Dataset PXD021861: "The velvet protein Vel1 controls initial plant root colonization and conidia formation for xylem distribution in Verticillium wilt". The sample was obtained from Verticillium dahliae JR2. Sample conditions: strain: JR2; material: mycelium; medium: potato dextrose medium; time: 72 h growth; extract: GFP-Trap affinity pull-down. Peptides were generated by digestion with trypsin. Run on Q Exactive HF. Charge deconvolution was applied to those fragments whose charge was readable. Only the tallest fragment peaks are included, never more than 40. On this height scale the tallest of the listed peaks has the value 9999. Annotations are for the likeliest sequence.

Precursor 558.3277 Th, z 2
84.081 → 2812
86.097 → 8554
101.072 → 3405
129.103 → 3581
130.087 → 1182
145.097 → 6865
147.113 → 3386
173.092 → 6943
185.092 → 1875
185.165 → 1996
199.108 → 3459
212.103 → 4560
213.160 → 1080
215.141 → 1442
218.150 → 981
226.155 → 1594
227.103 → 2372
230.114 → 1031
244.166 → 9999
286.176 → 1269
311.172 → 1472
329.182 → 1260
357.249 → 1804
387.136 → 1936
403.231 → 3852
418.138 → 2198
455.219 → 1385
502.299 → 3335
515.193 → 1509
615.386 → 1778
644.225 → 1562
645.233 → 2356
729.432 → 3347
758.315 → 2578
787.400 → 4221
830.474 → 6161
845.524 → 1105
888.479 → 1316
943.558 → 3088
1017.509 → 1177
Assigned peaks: {"y1": 147.113, "y2": 218.150, "y4": 403.231, "y5": 502.299, "y6": 615.386, "y7": 729.432, "y8": 830.474, "y9": 943.558, "b2": 173.092, "b3": 286.176, "y1-H2O": 129.103, "y1-NH3": 130.087, "a2": 145.097, "internal LV-CO": 185.165, "internal LV": 213.160, "internal LT": 215.141, "internal LTN-H2O": 311.172, "internal LTN": 329.182, "imm K-NH3": 84.081, "imm L/I": 86.097}
Assignment: TALTNLVNAAK
Assignment confidence: 0.90
Mods: none
Molecular formula: C48H86N14O16
Calculated monoisotopic mass: 1114.6346 Da
Mass error: +5.6 ppm
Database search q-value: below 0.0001
Source protein: 5-methyltetrahydropteroyltriglutamate--homocysteine S-methyltransferase (BJF96_g7492, A0A2J8FR33)
Protein positions: 750-760
Precursor neutral mass: 1114.641 Da
Order not fixed by the main ion series: T1-A2, N8-A9